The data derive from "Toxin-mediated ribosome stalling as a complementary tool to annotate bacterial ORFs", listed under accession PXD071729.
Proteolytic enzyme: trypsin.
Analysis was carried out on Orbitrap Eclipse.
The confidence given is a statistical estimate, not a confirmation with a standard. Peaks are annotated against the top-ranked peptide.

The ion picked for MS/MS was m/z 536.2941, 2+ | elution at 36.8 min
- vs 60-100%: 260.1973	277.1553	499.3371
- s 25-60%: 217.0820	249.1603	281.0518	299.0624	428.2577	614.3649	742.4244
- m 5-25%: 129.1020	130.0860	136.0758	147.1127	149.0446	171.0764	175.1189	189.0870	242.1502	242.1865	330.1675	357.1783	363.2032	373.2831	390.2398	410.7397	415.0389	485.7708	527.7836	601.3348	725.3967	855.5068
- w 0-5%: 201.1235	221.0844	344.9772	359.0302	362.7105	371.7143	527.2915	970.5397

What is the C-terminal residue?
Arginine, i.e. R.

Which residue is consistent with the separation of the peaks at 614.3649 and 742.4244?
A gap of 128.0595 fits glutamine (Q), residue mass 128.0586.

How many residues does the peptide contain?
Residues: 9.

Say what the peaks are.
* 175.1189 = y1 +R
* 499.3371 = y4 +PVK
* 614.3649 = y5 +D
* 742.4244 = y6 +Q
* 371.7143 = y6 2+
* 855.5068 = y7 +L
* 428.2577 = y7 2+
* 970.5397 = y8 +D
* 485.7708 = y8 2+
* 217.0820 = b2 +TD
* 330.1675 = b3 +L
* 725.3967 = y6-NH3
* 362.7105 = y6-H2O 2+
* 363.2032 = y6-NH3 2+
* 189.0870 = a2
* 527.2915 = precursor-H2O 2+
* 527.7836 = precursor-NH3 2+
* 242.1502 = internal-LQ
* 357.1783 = internal-DLQ

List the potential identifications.
TDLQDPVKR (confidence 99%)

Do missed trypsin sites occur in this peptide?
Missed sites: 1, after K8.